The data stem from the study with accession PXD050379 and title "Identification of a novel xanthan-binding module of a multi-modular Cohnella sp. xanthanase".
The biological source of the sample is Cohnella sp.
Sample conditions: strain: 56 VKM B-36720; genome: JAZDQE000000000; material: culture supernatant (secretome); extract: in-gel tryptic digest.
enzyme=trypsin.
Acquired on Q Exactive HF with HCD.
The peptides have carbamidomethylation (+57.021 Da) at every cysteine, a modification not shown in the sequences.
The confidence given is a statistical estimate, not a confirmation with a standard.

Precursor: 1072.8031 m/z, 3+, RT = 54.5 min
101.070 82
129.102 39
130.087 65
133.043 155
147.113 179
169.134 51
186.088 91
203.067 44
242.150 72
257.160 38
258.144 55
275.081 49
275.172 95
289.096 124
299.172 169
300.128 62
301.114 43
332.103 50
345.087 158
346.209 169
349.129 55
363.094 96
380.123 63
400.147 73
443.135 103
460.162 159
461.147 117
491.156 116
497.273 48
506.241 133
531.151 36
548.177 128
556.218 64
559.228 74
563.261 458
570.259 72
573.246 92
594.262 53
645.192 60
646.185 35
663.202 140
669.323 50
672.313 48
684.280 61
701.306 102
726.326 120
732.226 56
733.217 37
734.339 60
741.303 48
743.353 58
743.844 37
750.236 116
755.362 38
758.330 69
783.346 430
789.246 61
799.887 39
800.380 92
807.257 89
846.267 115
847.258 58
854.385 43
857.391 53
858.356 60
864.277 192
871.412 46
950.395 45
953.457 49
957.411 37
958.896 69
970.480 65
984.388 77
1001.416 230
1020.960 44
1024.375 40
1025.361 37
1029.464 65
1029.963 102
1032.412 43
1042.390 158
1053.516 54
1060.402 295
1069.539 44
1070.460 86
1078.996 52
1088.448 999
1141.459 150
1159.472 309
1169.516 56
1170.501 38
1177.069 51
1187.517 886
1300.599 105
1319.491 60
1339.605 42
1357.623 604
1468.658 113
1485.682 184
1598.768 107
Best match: DSCQGDSGGPVVCNGQLQGIVSW[+31.9898]GYGCAQK, 90%
Modified residues: dioxidation on W23 | Formula: C131H202N40O49S3 | Calculated monoisotopic mass: 3215.3706 Da | Precursor mass error: +5.2 ppm | Bond coverage: 25 of 29 | Precursor neutral mass: 3215.387 Da | Order taken from the database: D1-S2, P10-V11, N14-Q16
Fragment matches: imm(Q) (101.070); y1-H2O (129.102); y1-NH3 (130.087); imm(C(cam)) (133.043); y1 (147.113); internal QG (186.088); b2 (203.067); internal QL (242.150); y2-H2O (257.160); y2-NH3 (258.144); internal CN (275.081); y2 (275.172); internal CQ (289.096); internal GQL (299.172); internal NGQ (300.128); internal QGD (301.114); internal CNG (332.103); b3-H2O (345.087); y3 (346.209); b3 (363.094); internal CNGQ (460.162); internal CQGD (461.147); b4 (491.156); y4 (506.241); b5-NH3 (531.151); b5 (548.177); y5 (563.261); y10 2+ (594.262); b6-H2O (645.192); b6 (663.202); y6 (726.326); b7-H2O (732.226); b7-NH3 (733.217); y13-H2O 2+ (734.339); b7 (750.236); y7 (783.346); b8-H2O (789.246); y14 2+ (799.887); b8 (807.257); b9-H2O (846.267); b9-NH3 (847.258); b9 (864.277); y8-NH3 (984.388); y8 (1001.416); y18-NH3 2+ (1020.960); y18 2+ (1029.464); y18 2+ iso1 (1029.963); a11 (1032.412); b11-H2O (1042.390); b11 (1060.402); y19 2+ (1078.996); y9 (1088.448); b12-H2O (1141.459); b12 (1159.472); y10-H2O (1169.516); y21 2+ (1177.069); y10 (1187.517); y11 (1300.599); b13 (1319.491); y12-H2O (1339.605); y12 (1357.623); y13-NH3 (1468.658); y13 (1485.682); y14 (1598.768)